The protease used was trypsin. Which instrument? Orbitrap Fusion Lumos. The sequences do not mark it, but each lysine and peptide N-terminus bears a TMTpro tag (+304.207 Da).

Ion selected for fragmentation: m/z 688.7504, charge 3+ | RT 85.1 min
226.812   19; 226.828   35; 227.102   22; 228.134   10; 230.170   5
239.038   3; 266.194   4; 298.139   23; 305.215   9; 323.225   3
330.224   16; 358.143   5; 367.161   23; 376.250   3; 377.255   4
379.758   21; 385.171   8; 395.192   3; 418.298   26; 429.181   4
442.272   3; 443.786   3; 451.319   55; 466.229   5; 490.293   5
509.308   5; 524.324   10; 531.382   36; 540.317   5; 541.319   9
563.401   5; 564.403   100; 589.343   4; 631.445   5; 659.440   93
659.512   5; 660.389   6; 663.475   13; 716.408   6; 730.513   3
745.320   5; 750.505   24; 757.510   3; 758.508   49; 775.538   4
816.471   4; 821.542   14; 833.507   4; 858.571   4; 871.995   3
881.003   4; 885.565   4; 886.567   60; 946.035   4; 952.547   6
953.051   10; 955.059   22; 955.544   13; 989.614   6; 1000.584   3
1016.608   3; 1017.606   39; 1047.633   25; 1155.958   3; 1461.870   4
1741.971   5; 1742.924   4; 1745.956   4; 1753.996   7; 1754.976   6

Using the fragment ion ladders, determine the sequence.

The precursor sits at m/z 688.7504 with charge 3+, so the neutral mass is 2063.229 Da.

y ladder, read from the C-terminal end, beginning with water plus a proton (19.018):
y1 451.319: +432.301 = K(+304.21)
y2 564.403: +113.084 = L/I
y3 663.475: +99.072 = V
y4 750.505: +87.030 = S
y5 821.542: +71.037 = A
y7 1047.633: +226.091 = tentatively E + P, order unknown
Subtract the last y ion from the whole peptide (MH+): 1016.60 = an unread stretch

Take a proton (1.007) as the start and read the b series from the N-terminus:
b1 418.298: +417.291 = L/I with the terminal +304.21
b2 531.382: +113.084 = L/I
b3 659.440: +128.058 = Q
b4 758.508: +99.068 = V
b5 886.567: +128.059 = Q
b6 1017.606: +131.039 = M

Putting the steps together: LLQVQM[226.091]ASVLK. This is not a full sequence. L = Leu or Ile.

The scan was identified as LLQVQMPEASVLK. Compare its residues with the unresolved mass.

226.091: PE, 226.095 by calculation
Whole peptide: calculated 2063.231 Da, measured 2063.229.

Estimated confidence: secure, 99%
Ion assignments:
451.319 y(1)
564.403 y(2)
663.475 y(3)
750.505 y(4)
821.542 y(5)
1047.633 y(7)
524.324 y(7)(2+)
418.298 b(1)
531.382 b(2)
659.440 b(3)
758.508 b(4)
886.567 b(5)
1017.606 b(6)
1000.584 b(6)-NH3
631.445 a(3)
730.513 a(4)
858.571 a(5)
989.614 a(6)
227.102 internal PE
228.134 internal QV
298.139 internal PEA
358.143 internal MPE
385.171 internal PEAS
429.181 internal MPEA
305.215 intact tag